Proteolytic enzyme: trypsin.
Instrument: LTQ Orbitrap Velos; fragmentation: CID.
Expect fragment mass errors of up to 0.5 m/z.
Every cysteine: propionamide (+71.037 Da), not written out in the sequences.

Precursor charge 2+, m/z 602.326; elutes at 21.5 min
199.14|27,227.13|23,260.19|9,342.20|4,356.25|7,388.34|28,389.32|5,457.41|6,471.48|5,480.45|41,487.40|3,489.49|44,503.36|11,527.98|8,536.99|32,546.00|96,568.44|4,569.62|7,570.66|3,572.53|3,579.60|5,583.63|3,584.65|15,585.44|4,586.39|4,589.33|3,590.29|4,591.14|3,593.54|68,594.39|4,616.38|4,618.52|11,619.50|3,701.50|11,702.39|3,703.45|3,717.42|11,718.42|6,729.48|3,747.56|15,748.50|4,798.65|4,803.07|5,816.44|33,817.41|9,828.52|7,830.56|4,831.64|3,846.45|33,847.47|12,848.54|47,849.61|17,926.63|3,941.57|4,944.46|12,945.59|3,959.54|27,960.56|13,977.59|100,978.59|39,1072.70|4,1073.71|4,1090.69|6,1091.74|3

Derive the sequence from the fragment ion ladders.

Precursor: m/z 602.326; charge: 2+; neutral mass: 1202.637 Da.

Here is the y series, read from the C-terminus and starting from water plus a proton (19.018):
y2 260.19: +241.17 = a mass that would fit K/Q + L/I
y3 388.34: +128.15 = K/Q
y4 503.36: +115.02 = D
y5 618.52: +115.16 = D
y6 747.56: +129.04 = E
y7 848.54: +100.98 = T
y8 977.59: +129.05 = E
y9 1090.69: +113.10 = L/I
Delta (MH+ - last y): 112.95 = L/I

b series, N-terminal residue first, counted from a proton (1.007):
b2 227.13: +226.12 = a mass that would fit E + P, or L/I + L/I
b3 356.25: +129.12 = E
b4 457.41: +101.16 = T
b5 586.39: +128.98 = E
b6 701.50: +115.11 = D
b7 816.44: +114.94 = D
b8 944.46: +128.02 = K/Q
From the end of the b ladder to the whole peptide (MH+, less water): 241.17 = a mass that would fit K/Q + L/I

Reading, N- to C-terminus: LLETEDD(K/Q)[241.17] (unresolved stretches are given as masses). Mass does not tell L from I, so L stands for either.

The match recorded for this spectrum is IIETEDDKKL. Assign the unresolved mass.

241.17: KL, 241.179 by calculation
Calculated mass 1202.639 Da; observed 1202.637 Da.

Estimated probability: 99%
Peak assignments:
260.19,y2
388.34,y3
503.36,y4
618.52,y5
747.56,y6
848.54,y7
977.59,y8
489.49,y8^2+
1090.69,y9
546.00,y9^2+
227.13,b2
356.25,b3
457.41,b4
586.39,b5
701.50,b6
816.44,b7
944.46,b8
729.48,y6-18
830.56,y7-18
959.54,y8-18
1073.71,y9-17
568.44,b5-18
926.63,b8-18
199.14,a2
536.99,b9^2+ or y9-18^2+
593.54,p-18^2+
389.32,y3 isotope
619.50,y5 isotope
702.39,b6 isotope
748.50,y6 isotope
817.41,b7 isotope
849.61,y7 isotope
945.59,b8 isotope
960.56,y8-18 isotope
978.59,y8 isotope
1091.74,y9 isotope